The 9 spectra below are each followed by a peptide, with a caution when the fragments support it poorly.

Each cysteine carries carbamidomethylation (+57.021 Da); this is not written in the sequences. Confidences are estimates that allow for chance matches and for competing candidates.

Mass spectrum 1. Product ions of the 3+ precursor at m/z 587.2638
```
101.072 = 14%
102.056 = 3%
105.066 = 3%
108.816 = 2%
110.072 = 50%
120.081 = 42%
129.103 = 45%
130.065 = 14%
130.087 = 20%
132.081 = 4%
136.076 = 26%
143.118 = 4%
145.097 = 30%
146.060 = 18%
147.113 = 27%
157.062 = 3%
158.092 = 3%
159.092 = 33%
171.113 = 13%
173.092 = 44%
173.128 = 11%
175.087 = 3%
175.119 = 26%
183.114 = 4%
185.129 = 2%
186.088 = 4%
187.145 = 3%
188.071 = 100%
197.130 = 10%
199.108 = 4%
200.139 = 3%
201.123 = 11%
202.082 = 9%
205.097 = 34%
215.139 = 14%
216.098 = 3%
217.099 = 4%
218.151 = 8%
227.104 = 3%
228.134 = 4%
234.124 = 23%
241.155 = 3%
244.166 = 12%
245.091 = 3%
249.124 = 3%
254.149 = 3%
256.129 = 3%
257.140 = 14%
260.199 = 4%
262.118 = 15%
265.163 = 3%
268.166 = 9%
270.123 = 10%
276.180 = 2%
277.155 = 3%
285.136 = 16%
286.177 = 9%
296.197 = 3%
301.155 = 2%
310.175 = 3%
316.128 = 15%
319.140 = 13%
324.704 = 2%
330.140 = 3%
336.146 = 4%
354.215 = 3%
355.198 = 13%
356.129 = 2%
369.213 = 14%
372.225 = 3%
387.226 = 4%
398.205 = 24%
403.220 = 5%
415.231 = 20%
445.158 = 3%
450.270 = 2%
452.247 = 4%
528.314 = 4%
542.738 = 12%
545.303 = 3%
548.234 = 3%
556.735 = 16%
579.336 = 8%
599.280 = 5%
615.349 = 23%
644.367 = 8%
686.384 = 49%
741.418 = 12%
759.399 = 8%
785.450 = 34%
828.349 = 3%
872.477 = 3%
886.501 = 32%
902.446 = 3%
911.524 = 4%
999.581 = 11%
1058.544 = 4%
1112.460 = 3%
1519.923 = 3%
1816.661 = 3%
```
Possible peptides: none found

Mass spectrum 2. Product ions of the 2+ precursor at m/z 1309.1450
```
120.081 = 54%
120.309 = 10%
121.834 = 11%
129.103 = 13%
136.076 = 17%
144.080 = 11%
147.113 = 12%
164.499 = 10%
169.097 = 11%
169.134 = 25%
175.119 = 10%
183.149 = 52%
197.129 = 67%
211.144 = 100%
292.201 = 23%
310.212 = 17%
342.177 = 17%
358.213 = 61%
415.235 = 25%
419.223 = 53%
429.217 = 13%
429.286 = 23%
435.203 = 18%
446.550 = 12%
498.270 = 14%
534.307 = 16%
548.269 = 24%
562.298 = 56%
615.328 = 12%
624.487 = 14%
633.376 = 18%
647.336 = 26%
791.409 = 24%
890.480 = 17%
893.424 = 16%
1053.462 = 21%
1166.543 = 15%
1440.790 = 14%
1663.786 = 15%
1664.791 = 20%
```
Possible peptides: {"VPLFGFTGAPWTLLCYM(ox)VEGGGTK": "90%"}
PTMs: oxidation on M17; Molecular formula: C122H181N27O33S2; Precursor mass error: -0.1 ppm; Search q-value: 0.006; Protein match: Uroporphyrinogen decarboxylase (NCU02771, Q7SE23)
Matched peaks:
| m/z | ion |
|---|---|
| 120.081 | imm F |
| 129.103 | y1-H2O |
| 136.076 | imm Y |
| 147.113 | y1 |
| 169.134 | a2 |
| 197.129 | b2 |
| 292.201 | b3-H2O |
| 310.212 | b3 |
| 358.213 | int. PLF |
| 415.235 | int. PLFG |
| 419.223 | y5 |
| 498.270 | int. PWTL |
| 548.269 | y6 |
| 647.336 | y7 |
| 890.480 | b9 |
| 1053.462 | y10-CH4SO |

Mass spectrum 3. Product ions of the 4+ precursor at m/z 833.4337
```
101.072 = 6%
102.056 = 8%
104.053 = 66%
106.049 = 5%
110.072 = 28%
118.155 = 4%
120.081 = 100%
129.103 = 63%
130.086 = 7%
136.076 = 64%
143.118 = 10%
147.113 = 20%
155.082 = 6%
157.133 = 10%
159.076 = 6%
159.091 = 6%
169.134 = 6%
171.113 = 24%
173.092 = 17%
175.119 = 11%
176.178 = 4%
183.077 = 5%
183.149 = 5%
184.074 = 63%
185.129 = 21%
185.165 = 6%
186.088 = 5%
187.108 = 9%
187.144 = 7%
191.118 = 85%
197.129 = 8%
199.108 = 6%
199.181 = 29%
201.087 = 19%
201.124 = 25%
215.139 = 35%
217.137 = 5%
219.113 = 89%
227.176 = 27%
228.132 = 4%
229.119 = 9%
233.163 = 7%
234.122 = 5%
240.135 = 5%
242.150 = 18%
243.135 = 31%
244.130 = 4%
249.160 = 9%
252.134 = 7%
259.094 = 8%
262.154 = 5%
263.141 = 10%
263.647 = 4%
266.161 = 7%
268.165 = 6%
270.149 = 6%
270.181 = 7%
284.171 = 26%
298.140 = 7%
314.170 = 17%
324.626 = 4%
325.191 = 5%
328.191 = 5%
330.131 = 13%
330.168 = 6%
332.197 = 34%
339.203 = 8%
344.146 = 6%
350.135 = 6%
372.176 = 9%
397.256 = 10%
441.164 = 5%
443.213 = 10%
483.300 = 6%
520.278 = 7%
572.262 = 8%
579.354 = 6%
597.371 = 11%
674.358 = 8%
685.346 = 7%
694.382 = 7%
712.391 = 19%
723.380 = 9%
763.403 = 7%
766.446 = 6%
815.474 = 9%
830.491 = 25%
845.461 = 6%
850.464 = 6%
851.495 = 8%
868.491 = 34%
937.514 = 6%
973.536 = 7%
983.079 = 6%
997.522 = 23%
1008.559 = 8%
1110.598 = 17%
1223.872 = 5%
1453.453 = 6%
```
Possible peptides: {"AFILEAEELVDEVKLDYATALEGVDSLLHK": "90%"}
PTMs: none; Molecular formula: C151H240N34O50; Precursor mass error: -6.8 ppm; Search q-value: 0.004; Protein match: U3 small nucleolar RNA-associated protein 22 (NCU09437, Q7S1X8)
Matched peaks:
| m/z | ion |
|---|---|
| 102.056 | imm E |
| 110.072 | imm H |
| 120.081 | imm F |
| 129.103 | y1-H2O |
| 130.086 | y1-NH3 |
| 136.076 | imm Y |
| 147.113 | y1 |
| 191.118 | a2 |
| 219.113 | b2 |
| 244.130 | int. ATA |
| 266.161 | y2-H2O |
| 284.171 | y2 |
| 314.170 | int. LEA |
| 330.131 | int. EAE |
| 332.197 | b3 |
| 344.146 | int. VDE |
| 350.135 | int. DYA |
| 372.176 | int. EEL |
| 397.256 | y3 |
| 443.213 | int. LEAE |
| 520.278 | int. KLDY |
| 579.354 | y5-H2O |
| 597.371 | y5 |
| 694.382 | y6-H2O |
| 712.391 | y6 |
| 850.464 | b15^2 |
| 868.491 | y8 |
| 997.522 | y9 |

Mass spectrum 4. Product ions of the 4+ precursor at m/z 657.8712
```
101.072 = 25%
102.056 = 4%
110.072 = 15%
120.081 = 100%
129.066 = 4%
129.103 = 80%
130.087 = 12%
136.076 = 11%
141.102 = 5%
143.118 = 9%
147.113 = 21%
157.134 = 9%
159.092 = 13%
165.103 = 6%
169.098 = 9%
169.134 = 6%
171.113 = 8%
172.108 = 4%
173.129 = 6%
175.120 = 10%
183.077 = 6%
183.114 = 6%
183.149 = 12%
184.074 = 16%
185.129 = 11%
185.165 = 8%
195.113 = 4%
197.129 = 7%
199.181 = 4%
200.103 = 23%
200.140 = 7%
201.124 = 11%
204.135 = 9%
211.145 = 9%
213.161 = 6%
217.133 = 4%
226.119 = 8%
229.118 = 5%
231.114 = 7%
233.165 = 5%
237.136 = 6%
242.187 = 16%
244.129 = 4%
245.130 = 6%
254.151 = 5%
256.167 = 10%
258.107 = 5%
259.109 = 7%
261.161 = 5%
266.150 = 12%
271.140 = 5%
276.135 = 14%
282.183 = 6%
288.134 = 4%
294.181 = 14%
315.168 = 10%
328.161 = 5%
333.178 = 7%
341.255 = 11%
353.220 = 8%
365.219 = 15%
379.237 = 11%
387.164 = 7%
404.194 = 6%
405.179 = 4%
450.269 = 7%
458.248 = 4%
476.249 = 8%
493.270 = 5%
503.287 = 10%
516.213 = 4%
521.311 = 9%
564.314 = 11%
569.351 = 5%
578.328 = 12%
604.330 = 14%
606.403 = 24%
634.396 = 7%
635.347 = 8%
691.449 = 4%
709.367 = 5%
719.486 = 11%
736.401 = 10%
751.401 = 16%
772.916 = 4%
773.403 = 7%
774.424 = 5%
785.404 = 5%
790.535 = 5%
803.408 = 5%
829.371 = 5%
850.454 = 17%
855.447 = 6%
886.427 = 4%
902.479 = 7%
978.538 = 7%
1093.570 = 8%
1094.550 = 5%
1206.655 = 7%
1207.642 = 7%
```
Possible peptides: unknown

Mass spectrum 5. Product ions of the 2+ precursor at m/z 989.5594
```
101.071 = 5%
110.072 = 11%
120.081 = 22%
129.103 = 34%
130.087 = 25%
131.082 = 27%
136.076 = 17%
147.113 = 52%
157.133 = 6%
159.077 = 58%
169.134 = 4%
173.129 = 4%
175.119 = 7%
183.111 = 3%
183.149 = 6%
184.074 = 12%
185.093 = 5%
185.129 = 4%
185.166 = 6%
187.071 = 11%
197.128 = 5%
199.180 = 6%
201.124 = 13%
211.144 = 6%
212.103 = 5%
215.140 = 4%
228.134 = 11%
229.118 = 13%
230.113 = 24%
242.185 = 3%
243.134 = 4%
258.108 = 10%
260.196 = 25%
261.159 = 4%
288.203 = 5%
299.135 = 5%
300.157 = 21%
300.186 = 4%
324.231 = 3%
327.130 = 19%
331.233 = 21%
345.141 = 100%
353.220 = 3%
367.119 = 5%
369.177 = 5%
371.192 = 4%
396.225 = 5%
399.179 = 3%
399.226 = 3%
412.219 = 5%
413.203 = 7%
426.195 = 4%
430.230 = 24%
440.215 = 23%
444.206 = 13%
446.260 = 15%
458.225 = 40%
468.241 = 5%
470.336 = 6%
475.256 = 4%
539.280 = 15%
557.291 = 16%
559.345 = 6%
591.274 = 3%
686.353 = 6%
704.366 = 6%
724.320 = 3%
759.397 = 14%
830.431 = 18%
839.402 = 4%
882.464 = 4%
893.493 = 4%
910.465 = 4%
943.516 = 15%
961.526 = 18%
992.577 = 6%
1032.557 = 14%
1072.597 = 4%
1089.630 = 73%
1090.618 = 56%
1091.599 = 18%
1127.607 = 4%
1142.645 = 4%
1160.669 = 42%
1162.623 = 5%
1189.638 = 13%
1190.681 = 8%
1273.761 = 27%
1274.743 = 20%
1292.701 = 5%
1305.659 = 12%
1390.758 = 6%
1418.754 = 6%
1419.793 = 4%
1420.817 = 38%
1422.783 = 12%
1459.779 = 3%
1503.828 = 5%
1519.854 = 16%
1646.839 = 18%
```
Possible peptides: no confident match

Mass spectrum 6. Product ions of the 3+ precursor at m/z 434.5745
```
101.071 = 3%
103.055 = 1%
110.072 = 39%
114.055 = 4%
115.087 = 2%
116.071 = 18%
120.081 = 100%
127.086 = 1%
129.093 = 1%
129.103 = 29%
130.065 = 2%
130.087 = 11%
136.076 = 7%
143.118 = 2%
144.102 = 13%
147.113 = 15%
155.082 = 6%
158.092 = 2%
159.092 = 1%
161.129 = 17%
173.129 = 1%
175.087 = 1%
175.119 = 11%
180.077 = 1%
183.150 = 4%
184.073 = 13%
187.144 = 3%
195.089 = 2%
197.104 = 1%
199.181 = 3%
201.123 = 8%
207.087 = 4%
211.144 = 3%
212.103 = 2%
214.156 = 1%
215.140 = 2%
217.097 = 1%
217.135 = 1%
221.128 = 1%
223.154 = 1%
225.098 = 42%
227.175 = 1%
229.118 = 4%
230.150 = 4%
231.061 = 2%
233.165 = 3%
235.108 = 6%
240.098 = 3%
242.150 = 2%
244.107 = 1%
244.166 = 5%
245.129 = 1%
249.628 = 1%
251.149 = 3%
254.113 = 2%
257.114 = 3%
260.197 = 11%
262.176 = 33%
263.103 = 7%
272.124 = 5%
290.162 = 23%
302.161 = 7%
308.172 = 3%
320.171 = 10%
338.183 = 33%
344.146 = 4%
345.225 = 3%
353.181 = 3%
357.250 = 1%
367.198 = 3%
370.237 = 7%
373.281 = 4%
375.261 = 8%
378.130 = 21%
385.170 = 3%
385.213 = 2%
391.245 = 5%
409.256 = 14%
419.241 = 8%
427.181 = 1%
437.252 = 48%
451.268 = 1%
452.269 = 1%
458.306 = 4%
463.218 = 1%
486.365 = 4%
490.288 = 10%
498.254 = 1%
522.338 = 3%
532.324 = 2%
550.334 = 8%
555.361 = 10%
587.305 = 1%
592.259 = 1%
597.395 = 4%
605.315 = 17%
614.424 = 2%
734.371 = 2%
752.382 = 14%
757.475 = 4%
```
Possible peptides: no peptide assigned

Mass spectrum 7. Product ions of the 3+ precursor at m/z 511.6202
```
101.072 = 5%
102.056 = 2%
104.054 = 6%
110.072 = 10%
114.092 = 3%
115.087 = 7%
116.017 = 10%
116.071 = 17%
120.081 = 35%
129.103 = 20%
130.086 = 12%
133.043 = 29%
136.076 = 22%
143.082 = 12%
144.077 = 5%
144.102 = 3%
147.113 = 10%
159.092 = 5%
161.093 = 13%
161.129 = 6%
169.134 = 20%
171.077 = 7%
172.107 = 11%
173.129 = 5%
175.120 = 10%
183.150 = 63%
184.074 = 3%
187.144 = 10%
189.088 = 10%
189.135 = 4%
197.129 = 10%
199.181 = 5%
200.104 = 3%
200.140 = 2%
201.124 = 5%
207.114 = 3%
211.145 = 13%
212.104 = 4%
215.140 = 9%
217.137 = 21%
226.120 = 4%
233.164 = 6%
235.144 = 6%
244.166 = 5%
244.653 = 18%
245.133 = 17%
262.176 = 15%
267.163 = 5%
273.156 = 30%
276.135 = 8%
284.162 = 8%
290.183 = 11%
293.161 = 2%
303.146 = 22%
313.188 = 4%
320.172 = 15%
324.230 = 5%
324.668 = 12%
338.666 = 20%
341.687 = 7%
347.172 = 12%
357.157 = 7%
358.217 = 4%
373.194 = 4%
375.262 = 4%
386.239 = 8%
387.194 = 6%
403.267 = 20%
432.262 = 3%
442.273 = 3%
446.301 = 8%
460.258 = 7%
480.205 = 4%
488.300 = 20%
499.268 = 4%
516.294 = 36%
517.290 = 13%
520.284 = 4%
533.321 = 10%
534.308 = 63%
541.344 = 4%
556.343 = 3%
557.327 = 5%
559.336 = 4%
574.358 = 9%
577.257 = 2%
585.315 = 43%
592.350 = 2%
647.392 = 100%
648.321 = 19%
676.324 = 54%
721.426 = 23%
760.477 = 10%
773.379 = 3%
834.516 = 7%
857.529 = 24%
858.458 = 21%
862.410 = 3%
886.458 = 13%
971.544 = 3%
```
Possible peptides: unidentified

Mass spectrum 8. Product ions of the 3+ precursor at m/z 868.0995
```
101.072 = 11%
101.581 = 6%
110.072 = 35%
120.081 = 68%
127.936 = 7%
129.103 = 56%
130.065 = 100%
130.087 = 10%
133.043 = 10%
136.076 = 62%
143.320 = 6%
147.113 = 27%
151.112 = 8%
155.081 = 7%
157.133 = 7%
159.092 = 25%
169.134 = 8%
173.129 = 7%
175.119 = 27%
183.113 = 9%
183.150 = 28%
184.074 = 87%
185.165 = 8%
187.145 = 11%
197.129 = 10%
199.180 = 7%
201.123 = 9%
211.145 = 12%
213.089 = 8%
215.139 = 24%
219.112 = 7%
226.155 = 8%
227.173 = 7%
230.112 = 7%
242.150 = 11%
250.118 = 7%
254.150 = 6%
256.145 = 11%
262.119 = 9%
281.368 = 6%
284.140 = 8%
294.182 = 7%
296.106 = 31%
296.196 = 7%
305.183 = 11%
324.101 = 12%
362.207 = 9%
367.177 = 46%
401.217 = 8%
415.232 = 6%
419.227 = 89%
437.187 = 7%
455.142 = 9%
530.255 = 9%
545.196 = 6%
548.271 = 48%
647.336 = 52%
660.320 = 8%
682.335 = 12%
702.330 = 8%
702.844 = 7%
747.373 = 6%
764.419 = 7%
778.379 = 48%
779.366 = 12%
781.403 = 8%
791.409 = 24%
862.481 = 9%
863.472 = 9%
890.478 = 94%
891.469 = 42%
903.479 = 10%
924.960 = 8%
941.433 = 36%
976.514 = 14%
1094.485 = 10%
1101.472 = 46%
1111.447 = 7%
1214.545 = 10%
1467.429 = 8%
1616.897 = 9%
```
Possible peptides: unidentified

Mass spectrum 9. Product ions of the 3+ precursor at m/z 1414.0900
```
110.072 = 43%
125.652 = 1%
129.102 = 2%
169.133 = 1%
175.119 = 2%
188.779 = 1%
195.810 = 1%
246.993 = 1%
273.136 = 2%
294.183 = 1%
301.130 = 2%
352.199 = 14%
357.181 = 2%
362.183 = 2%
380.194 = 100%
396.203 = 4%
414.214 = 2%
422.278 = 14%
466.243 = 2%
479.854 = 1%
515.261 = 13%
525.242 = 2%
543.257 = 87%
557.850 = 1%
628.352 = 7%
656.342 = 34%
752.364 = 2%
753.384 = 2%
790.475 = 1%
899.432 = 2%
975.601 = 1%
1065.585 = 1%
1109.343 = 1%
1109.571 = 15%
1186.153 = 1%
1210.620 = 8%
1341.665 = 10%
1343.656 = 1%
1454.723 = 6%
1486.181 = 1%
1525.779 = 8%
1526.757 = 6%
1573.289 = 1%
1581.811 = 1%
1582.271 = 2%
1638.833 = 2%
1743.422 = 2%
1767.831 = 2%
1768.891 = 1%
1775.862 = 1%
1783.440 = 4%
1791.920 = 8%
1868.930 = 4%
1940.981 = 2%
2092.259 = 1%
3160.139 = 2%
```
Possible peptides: unknown

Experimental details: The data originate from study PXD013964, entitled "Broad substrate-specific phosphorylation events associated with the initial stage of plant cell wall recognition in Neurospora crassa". Sample species: Neurospora crassa. The sample: strain: FGSC 2489; genotype: wild type; medium: Vogel's salts, pre-grown on 2% sucrose; treatment: D-galacturonic acid + L-rhamnose; dose: 1 mM each; time: 2 minute. Enzyme used for proteolysis: trypsin. Acquisition was done on Q Exactive.